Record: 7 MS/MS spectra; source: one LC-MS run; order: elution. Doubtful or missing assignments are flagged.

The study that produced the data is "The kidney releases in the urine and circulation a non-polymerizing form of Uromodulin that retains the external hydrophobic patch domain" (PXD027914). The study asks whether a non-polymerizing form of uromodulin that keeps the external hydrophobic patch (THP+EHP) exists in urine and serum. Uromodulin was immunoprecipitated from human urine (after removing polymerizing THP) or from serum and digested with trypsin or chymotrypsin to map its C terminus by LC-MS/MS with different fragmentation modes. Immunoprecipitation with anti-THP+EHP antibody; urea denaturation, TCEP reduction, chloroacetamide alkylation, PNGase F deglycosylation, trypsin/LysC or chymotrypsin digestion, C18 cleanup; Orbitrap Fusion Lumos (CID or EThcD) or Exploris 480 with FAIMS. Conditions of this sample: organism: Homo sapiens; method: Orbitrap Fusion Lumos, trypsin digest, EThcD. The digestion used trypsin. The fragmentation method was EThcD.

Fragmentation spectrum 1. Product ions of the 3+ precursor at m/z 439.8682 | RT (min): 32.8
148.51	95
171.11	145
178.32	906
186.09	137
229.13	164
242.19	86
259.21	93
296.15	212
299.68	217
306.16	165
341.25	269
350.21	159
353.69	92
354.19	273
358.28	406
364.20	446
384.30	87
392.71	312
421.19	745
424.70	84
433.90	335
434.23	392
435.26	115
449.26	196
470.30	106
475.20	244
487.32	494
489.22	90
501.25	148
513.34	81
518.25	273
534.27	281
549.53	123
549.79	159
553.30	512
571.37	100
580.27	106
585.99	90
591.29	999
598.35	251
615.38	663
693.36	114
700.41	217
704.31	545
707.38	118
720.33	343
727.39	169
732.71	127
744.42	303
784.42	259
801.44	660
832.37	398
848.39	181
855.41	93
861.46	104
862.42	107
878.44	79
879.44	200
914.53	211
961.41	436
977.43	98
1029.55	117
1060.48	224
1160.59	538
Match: SGEAHVAWDSMK
Est. probability: 0.45
Alternatives: something unlisted, probability 0.55
Labelled peaks:
148.51	95	n/a
171.11	145	n/a
178.32	906	n/a
186.09	137	n/a
229.13	164	n/a
242.19	86	n/a
259.21	93	n/a
296.15	212	n/a
299.68	217	n/a
306.16	165	n/a
341.25	269	n/a
350.21	159	n/a
353.69	92	n/a
354.19	273	n/a
358.28	406	n/a
364.20	446	n/a
384.30	87	n/a
392.71	312	n/a
421.19	745	n/a
424.70	84	n/a
433.90	335	n/a
434.23	392	n/a
435.26	115	n/a
449.26	196	n/a
470.30	106	n/a
475.20	244	n/a
487.32	494	n/a
489.22	90	n/a
501.25	148	n/a
513.34	81	n/a
518.25	273	n/a
534.27	281	n/a
549.53	123	n/a
549.79	159	n/a
553.30	512	n/a
571.37	100	n/a
580.27	106	n/a
585.99	90	n/a
591.29	999	n/a
598.35	251	n/a
615.38	663	n/a
693.36	114	n/a
700.41	217	n/a
704.31	545	n/a
707.38	118	n/a
720.33	343	n/a
727.39	169	n/a
732.71	127	n/a
744.42	303	n/a
784.42	259	n/a
801.44	660	n/a
832.37	398	n/a
848.39	181	n/a
855.41	93	c8
861.46	104	n/a
862.42	107	n/a
878.44	79	n/a
879.44	200	n/a
914.53	211	n/a
961.41	436	n/a
977.43	98	n/a
1029.55	117	n/a
1060.48	224	n/a
1160.59	538	n/a
Probably mixed in: KIVEQEGLDMR/3 at m/z 439.90, with b2 242.19, y2 306.16, b3 341.25, y3 421.19, b4 470.30, y4 534.27, y5 591.29, b5 598.35, y6 720.33, b6 727.39, b7 784.42, y7 848.39, y8 977.43

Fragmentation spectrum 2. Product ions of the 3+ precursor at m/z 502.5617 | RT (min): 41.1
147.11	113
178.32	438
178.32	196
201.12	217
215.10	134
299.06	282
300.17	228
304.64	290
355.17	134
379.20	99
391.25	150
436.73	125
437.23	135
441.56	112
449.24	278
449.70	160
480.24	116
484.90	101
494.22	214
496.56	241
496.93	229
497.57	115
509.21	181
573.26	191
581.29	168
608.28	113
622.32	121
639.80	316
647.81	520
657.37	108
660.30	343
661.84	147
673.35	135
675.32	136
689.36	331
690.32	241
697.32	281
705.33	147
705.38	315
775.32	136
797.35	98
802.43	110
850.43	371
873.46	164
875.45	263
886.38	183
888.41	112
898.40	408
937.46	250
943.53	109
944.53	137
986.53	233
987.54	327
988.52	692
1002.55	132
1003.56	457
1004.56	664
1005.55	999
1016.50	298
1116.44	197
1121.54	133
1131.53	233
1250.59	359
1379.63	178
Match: HDGQAVTC[Carbamidomethyl]DDFIK
Est. probability: 0.90
Labelled peaks:
147.11	113	y1
178.32	438	n/a
178.32	196	n/a
201.12	217	n/a
215.10	134	n/a
299.06	282	n/a
300.17	228	n/a
304.64	290	b6++
355.17	134	b7++
379.20	99	n/a
391.25	150	z3
436.73	125	n/a
437.23	135	n/a
441.56	112	n/a
449.24	278	n/a
449.70	160	y7++
480.24	116	n/a
484.90	101	n/a
494.22	214	n/a
496.56	241	parent-H2O+++
496.93	229	n/a
497.57	115	n/a
509.21	181	b5
573.26	191	n/a
581.29	168	n/a
608.28	113	b6
622.32	121	n/a
639.80	316	n/a
647.81	520	n/a
657.37	108	n/a
660.30	343	n/a
661.84	147	n/a
673.35	135	n/a
675.32	136	n/a
689.36	331	n/a
690.32	241	n/a
697.32	281	n/a
705.33	147	n/a
705.38	315	n/a
775.32	136	n/a
797.35	98	y6
802.43	110	n/a
850.43	371	n/a
873.46	164	n/a
875.45	263	n/a
886.38	183	c8
888.41	112	n/a
898.40	408	y7
937.46	250	n/a
943.53	109	n/a
944.53	137	n/a
986.53	233	n/a
987.54	327	n/a
988.52	692	n/a
1002.55	132	n/a
1003.56	457	n/a
1004.56	664	n/a
1005.55	999	n/a
1016.50	298	n/a
1116.44	197	c10
1121.54	133	n/a
1131.53	233	n/a
1250.59	359	n/a
1379.63	178	n/a

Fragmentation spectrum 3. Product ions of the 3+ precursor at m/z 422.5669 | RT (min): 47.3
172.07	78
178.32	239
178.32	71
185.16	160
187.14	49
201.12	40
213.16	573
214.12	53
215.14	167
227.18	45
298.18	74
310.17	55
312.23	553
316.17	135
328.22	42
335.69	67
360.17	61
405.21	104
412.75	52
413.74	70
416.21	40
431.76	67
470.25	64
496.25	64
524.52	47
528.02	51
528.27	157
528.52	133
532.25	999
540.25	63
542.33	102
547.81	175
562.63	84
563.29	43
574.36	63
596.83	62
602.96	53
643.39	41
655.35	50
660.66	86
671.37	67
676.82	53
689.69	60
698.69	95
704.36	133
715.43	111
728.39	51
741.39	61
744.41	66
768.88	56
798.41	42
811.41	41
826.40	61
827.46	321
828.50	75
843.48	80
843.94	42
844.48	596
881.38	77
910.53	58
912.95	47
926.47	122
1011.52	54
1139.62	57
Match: GNPVQVEGQLPK
Est. probability: 0.90
Labelled peaks:
172.07	78	b2
178.32	239	n/a
178.32	71	n/a
185.16	160	n/a
187.14	49	n/a
201.12	40	n/a
213.16	573	n/a
214.12	53	n/a
215.14	167	n/a
227.18	45	n/a
298.18	74	n/a
310.17	55	n/a
312.23	553	n/a
316.17	135	n/a
328.22	42	n/a
335.69	67	n/a
360.17	61	n/a
405.21	104	n/a
412.75	52	n/a
413.74	70	n/a
416.21	40	n/a
431.76	67	n/a
470.25	64	n/a
496.25	64	b5
524.52	47	n/a
528.02	51	n/a
528.27	157	n/a
528.52	133	n/a
532.25	999	n/a
540.25	63	n/a
542.33	102	y5
547.81	175	y10++
562.63	84	n/a
563.29	43	n/a
574.36	63	n/a
596.83	62	z11++
602.96	53	n/a
643.39	41	n/a
655.35	50	z6
660.66	86	n/a
671.37	67	y6
676.82	53	n/a
689.69	60	n/a
698.69	95	n/a
704.36	133	n/a
715.43	111	n/a
728.39	51	n/a
741.39	61	c7
744.41	66	n/a
768.88	56	n/a
798.41	42	c8
811.41	41	n/a
826.40	61	n/a
827.46	321	n/a
828.50	75	n/a
843.48	80	n/a
843.94	42	n/a
844.48	596	n/a
881.38	77	n/a
910.53	58	n/a
912.95	47	n/a
926.47	122	c9
1011.52	54	n/a
1139.62	57	n/a

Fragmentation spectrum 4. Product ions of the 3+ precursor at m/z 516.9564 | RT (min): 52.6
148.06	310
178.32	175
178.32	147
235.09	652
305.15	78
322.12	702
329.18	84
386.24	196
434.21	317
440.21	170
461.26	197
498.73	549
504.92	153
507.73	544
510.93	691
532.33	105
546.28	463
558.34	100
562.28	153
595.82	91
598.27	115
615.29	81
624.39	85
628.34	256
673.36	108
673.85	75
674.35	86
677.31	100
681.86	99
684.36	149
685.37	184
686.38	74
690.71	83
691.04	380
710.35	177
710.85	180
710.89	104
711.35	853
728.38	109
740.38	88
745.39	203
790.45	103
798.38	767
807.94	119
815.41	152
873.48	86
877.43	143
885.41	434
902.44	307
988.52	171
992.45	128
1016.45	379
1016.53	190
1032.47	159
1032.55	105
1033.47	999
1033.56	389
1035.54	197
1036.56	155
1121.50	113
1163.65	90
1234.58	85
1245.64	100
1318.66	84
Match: KFIAFSVQPQQQK
Est. probability: 0.90
Labelled peaks:
148.06	310	n/a
178.32	175	n/a
178.32	147	n/a
235.09	652	n/a
305.15	78	n/a
322.12	702	n/a
329.18	84	n/a
386.24	196	n/a
434.21	317	n/a
440.21	170	n/a
461.26	197	b8++
498.73	549	n/a
504.92	153	n/a
507.73	544	n/a
510.93	691	n/a
532.33	105	n/a
546.28	463	n/a
558.34	100	n/a
562.28	153	n/a
595.82	91	n/a
598.27	115	n/a
615.29	81	n/a
624.39	85	c5
628.34	256	y5
673.36	108	n/a
673.85	75	n/a
674.35	86	n/a
677.31	100	n/a
681.86	99	n/a
684.36	149	n/a
685.37	184	n/a
686.38	74	n/a
690.71	83	n/a
691.04	380	n/a
710.35	177	n/a
710.85	180	n/a
710.89	104	n/a
711.35	853	n/a
728.38	109	n/a
740.38	88	z6
745.39	203	n/a
790.45	103	n/a
798.38	767	n/a
807.94	119	n/a
815.41	152	n/a
873.48	86	n/a
877.43	143	n/a
885.41	434	n/a
902.44	307	n/a
988.52	171	n/a
992.45	128	n/a
1016.45	379	n/a
1016.53	190	n/a
1032.47	159	n/a
1032.55	105	n/a
1033.47	999	n/a
1033.56	389	n/a
1035.54	197	n/a
1036.56	155	n/a
1121.50	113	n/a
1163.65	90	c10
1234.58	85	n/a
1245.64	100	n/a
1318.66	84	n/a
Probably mixed in: HTMDLLSSE/2 at m/z 516.74, with y1 148.06, y2 235.09, y3 322.12, b5 598.27, b6 711.35, b7 798.38, b8 885.41

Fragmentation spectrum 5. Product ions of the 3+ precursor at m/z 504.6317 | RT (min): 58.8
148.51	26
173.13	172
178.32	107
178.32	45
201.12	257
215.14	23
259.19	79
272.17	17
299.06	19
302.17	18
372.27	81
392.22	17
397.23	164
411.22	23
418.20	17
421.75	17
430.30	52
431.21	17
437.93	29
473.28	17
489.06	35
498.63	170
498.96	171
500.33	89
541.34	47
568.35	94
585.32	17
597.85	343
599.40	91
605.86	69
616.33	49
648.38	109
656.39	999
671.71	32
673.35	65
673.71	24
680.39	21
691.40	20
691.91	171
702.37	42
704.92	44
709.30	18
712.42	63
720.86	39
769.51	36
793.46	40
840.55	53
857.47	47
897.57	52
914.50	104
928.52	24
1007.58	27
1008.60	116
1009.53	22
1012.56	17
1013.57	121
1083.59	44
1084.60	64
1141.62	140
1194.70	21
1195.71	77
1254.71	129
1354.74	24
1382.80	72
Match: SITEPAGALGVAGIKK
Est. probability: 0.99
Labelled peaks:
148.51	26	n/a
173.13	172	a2
178.32	107	n/a
178.32	45	n/a
201.12	257	b2
215.14	23	int(IT)
259.19	79	z2
272.17	17	n/a
299.06	19	n/a
302.17	18	b3
372.27	81	z3
392.22	17	n/a
397.23	164	n/a
411.22	23	n/a
418.20	17	n/a
421.75	17	n/a
430.30	52	z4+H
431.21	17	b4
437.93	29	y14+++
473.28	17	n/a
489.06	35	n/a
498.63	170	parent-H2O+++
498.96	171	parent-H2O+++ M+1
500.33	89	z5
541.34	47	y12++
568.35	94	n/a
585.32	17	n/a
597.85	343	z13++
599.40	91	z6
605.86	69	y13++
616.33	49	c6
648.38	109	z14++
656.39	999	y14++
671.71	32	n/a
673.35	65	c7
673.71	24	n/a
680.39	21	n/a
691.40	20	n/a
691.91	171	c15++
702.37	42	n/a
704.92	44	z15++
709.30	18	n/a
712.42	63	n/a
720.86	39	n/a
769.51	36	z8
793.46	40	n/a
840.55	53	z9
857.47	47	c9
897.57	52	z10
914.50	104	c10
928.52	24	n/a
1007.58	27	n/a
1008.60	116	n/a
1009.53	22	n/a
1012.56	17	c11-H
1013.57	121	c11
1083.59	44	c12-H
1084.60	64	c12
1141.62	140	c13
1194.70	21	z13
1195.71	77	z13+H
1254.71	129	c14
1354.74	24	n/a
1382.80	72	c15

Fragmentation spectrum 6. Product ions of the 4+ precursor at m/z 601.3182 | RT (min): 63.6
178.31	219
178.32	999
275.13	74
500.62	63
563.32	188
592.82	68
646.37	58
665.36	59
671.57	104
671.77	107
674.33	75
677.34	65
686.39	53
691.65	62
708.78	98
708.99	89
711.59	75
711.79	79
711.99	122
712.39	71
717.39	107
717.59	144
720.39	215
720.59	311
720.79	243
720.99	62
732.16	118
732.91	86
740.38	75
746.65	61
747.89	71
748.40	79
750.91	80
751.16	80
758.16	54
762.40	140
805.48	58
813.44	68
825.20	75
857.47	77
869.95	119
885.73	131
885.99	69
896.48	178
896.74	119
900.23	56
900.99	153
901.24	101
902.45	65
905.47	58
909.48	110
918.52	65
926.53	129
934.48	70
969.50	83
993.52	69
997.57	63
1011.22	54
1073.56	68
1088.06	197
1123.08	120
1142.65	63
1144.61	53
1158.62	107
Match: TAVEHGLPSLPWAHPQAGAHVAR
Est. probability: 0.90
Labelled peaks:
178.31	219	n/a
178.32	999	n/a
275.13	74	n/a
500.62	63	n/a
563.32	188	n/a
592.82	68	n/a
646.37	58	n/a
665.36	59	z7
671.57	104	n/a
671.77	107	n/a
674.33	75	n/a
677.34	65	n/a
686.39	53	n/a
691.65	62	n/a
708.78	98	n/a
708.99	89	n/a
711.59	75	n/a
711.79	79	n/a
711.99	122	n/a
712.39	71	n/a
717.39	107	n/a
717.59	144	n/a
720.39	215	n/a
720.59	311	n/a
720.79	243	n/a
720.99	62	n/a
732.16	118	n/a
732.91	86	n/a
740.38	75	n/a
746.65	61	n/a
747.89	71	z14++
748.40	79	z14++ M+1
750.91	80	n/a
751.16	80	n/a
758.16	54	n/a
762.40	140	z22+++
805.48	58	n/a
813.44	68	n/a
825.20	75	n/a
857.47	77	n/a
869.95	119	c16++
885.73	131	n/a
885.99	69	n/a
896.48	178	z17++
896.74	119	n/a
900.23	56	n/a
900.99	153	n/a
901.24	101	n/a
902.45	65	n/a
905.47	58	c17++
909.48	110	c9
918.52	65	n/a
926.53	129	n/a
934.48	70	n/a
969.50	83	c19++
993.52	69	z19++
997.57	63	n/a
1011.22	54	n/a
1073.56	68	n/a
1088.06	197	n/a
1123.08	120	c22++
1142.65	63	n/a
1144.61	53	n/a
1158.62	107	n/a

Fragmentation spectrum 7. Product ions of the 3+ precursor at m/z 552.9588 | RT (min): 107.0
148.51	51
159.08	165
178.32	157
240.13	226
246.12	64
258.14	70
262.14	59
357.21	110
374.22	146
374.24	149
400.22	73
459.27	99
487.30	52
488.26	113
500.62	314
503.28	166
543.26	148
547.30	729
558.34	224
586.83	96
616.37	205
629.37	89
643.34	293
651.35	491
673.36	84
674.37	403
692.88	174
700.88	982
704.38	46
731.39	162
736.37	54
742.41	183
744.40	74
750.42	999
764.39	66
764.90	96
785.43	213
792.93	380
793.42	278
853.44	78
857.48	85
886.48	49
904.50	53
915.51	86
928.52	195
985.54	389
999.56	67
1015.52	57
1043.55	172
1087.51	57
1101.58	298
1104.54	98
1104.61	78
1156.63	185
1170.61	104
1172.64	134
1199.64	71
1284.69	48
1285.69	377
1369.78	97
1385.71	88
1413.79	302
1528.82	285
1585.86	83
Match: LGYHDLLGELAEGAAK
Est. probability: 0.90
Labelled peaks:
148.51	51	n/a
159.08	165	n/a
178.32	157	n/a
240.13	226	n/a
246.12	64	n/a
258.14	70	n/a
262.14	59	n/a
357.21	110	n/a
374.22	146	n/a
374.24	149	n/a
400.22	73	n/a
459.27	99	n/a
487.30	52	n/a
488.26	113	c4
500.62	314	n/a
503.28	166	n/a
543.26	148	n/a
547.30	729	n/a
558.34	224	n/a
586.83	96	n/a
616.37	205	n/a
629.37	89	n/a
643.34	293	n/a
651.35	491	n/a
673.36	84	n/a
674.37	403	n/a
692.88	174	n/a
700.88	982	n/a
704.38	46	n/a
731.39	162	n/a
736.37	54	n/a
742.41	183	n/a
744.40	74	n/a
750.42	999	n/a
764.39	66	c15++
764.90	96	c15++ M+1
785.43	213	n/a
792.93	380	n/a
793.42	278	n/a
853.44	78	n/a
857.48	85	n/a
886.48	49	c8
904.50	53	n/a
915.51	86	n/a
928.52	195	n/a
985.54	389	n/a
999.56	67	n/a
1015.52	57	c9
1043.55	172	n/a
1087.51	57	n/a
1101.58	298	n/a
1104.54	98	n/a
1104.61	78	n/a
1156.63	185	n/a
1170.61	104	z12
1172.64	134	n/a
1199.64	71	c11
1284.69	48	n/a
1285.69	377	n/a
1369.78	97	n/a
1385.71	88	c13
1413.79	302	n/a
1528.82	285	n/a
1585.86	83	n/a